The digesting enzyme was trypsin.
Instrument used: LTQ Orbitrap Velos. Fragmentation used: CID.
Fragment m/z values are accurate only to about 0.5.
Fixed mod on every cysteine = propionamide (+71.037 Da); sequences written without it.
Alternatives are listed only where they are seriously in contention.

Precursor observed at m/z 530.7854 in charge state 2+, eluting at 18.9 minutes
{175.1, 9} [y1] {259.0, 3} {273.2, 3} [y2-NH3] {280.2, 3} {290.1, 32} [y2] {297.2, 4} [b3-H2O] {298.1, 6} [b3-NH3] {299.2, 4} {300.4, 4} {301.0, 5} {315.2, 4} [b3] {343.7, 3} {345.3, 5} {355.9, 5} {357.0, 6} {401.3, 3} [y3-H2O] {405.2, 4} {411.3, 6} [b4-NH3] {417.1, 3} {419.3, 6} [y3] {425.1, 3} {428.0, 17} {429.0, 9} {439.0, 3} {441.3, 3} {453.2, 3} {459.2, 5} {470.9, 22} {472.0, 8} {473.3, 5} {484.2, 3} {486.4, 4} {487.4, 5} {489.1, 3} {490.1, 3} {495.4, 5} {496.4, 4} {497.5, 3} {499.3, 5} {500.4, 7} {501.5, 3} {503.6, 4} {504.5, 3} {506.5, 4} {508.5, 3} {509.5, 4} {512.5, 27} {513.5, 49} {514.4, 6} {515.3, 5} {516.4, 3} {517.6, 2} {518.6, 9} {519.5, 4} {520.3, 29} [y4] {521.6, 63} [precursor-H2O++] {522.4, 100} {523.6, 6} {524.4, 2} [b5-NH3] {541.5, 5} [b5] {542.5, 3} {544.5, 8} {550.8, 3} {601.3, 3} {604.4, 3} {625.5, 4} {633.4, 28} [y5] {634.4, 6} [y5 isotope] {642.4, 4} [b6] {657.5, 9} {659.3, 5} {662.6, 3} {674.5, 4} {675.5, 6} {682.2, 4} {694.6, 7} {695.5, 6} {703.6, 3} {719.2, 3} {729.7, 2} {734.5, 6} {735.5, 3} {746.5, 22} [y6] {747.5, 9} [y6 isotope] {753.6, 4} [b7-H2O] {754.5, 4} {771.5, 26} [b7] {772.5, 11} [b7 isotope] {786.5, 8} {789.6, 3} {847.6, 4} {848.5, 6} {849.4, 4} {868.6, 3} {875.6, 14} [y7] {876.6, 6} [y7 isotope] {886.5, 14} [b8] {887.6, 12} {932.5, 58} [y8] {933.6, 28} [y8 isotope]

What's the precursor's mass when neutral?
Take the m/z, subtract 1.00728, multiply what remains by 2, and you get 1059.556 Da.

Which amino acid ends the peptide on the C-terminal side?
That is arginine (R).

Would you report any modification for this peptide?
No, there is none to report.

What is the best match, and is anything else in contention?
{"KGELLTEDR": 0.99}